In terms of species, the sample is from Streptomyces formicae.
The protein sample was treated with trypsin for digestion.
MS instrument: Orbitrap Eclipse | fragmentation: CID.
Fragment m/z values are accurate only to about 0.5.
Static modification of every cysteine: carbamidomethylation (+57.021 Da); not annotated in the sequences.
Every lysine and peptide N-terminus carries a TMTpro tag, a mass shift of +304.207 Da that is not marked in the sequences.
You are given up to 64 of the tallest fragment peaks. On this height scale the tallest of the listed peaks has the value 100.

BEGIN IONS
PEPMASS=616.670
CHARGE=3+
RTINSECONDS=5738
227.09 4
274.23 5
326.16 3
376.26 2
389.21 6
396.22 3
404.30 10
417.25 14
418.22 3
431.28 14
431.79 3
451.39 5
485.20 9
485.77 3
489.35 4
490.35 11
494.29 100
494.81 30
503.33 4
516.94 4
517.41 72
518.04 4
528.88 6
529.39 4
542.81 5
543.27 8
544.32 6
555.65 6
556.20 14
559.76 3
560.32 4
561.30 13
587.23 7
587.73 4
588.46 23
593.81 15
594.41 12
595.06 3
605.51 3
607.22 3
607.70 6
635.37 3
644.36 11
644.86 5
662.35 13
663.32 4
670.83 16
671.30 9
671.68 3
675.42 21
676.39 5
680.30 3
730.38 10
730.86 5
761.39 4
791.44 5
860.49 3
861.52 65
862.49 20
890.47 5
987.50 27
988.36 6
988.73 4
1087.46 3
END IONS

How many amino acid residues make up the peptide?
It contains 13 residues.

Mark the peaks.
y2 at 274.23 | y3 at 389.21 | y4 at 490.35 | y5 at 561.30 | y6 at 662.35 | y7 at 761.39 | y8 at 890.47 | y9 at 987.50 | y9²⁺ at 494.29 | y10²⁺ at 587.23 | b2 at 489.35 | b3 at 675.42 | b4 at 861.52 | b4²⁺ at 431.28 | b7²⁺ at 593.81 | b10²⁺ at 730.38 | y5-H2O at 543.27 | b8-H2O²⁺ at 635.37 | b9-H2O²⁺ at 670.83 | b8²⁺ or y6-H2O at 644.36 | y6 iso1 at 663.32 | b3 iso1 at 676.39 | b4 iso1 at 862.49 | y9 iso1 at 988.36

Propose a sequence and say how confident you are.
LAWWPEVTATDVR
Conf.: 0.99

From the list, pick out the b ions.
b2, b3, b4, b7 and b10.

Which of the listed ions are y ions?
y2, y3, y4, y5, y6, y7, y8, y9 and y10.

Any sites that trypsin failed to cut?
Missed cleavages: none.